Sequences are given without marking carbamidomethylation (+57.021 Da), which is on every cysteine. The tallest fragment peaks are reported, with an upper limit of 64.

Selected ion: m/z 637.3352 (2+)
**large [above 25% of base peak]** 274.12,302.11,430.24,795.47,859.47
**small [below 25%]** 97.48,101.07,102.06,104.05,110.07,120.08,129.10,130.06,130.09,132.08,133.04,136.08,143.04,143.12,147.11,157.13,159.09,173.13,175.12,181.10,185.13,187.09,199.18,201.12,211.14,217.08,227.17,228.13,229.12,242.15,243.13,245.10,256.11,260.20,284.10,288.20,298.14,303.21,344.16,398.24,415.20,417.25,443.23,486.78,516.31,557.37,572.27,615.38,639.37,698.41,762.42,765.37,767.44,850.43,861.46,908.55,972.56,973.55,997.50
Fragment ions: [(175.12, "y1+ +R"), (288.20, "y2+ +L"), (417.25, "y3+ +E"), (516.31, "y4+ +V"), (615.38, "y5+ +V"), (762.42, "y6+ +M[Oxidation]"), (859.47, "y7+ +P"), (430.24, "y7++"), (972.56, "y8+ +I"), (486.78, "y8++"), (302.11, "b2+ +DW"), (415.20, "b3+ +I"), (698.41, "y6-CH4SO+"), (795.47, "y7-CH4SO+"), (398.24, "y7-CH4SO++"), (908.55, "y8-CH4SO+"), (284.10, "b2-H2O+"), (274.12, "a2+"), (201.12, "VE-CO internal"), (211.14, "IP internal"), (229.12, "VE internal"), (243.13, "EL internal"), (245.10, "PM[Oxidation] internal"), (344.16, "PM[Oxidation]V internal"), (443.23, "PM[Oxidation]VV internal"), (572.27, "PM[Oxidation]VVE internal"), (102.06, "Imm-E"), (104.05, "Imm-M"), (159.09, "Imm-W"), (973.55, "y8+ 13C")]
Leading candidate: DWIPM[Oxidation]VVELR
Assignment confidence: 0.99
Modified residues: oxidation on M5
Chemical formula: C58H92N14O16S
Monoisotopic mass: 1272.6536 Da
Share of listed intensity explained: 78%
Bonds covered: 8 of 9
Protein match: FRAS1-related extracellular matrix protein 2 (FREM2, Q5SZK8)
Observed mass: 1272.656 Da

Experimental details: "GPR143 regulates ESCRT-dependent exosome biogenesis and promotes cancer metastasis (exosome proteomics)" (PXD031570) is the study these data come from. This sample is of Homo sapiens origin. The sample: strain: MCF7; material: exosomes. Run on Q Exactive.